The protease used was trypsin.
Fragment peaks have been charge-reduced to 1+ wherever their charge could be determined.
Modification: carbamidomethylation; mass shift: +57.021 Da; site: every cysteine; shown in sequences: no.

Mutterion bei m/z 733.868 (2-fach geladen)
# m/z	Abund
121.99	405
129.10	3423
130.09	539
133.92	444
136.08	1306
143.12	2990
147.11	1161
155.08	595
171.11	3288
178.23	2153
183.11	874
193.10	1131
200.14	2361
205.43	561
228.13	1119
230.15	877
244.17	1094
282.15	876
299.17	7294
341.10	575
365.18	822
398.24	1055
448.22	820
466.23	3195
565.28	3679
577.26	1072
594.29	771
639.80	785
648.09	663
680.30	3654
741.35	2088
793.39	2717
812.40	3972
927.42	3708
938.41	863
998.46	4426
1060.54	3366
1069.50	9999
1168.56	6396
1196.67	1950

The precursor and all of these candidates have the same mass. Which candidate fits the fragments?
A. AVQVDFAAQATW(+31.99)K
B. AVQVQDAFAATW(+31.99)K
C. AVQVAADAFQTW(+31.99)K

C fits best.

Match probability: 0.90
Fragment matches: 1069.50 -> y9 | 299.17 -> b3 | 1168.56 -> y10 | 998.46 -> y8 | 812.40 -> y6 | 927.42 -> y7 | 129.10 -> y1-H2O | 171.11 -> b2 | 466.23 -> y3 | 143.12 -> a2 | 200.14 -> int. VQ-CO | 741.35 -> y5 | 147.11 -> y1 | 228.13 -> int. VQ | 577.26 -> y4-NH3 | 398.24 -> b4 | 282.15 -> b3-NH3 | 365.18 -> y2 | 448.22 -> y3-H2O | 639.80 -> y11-H2O^2 | 594.29 -> y4 | 130.09 -> y1-NH3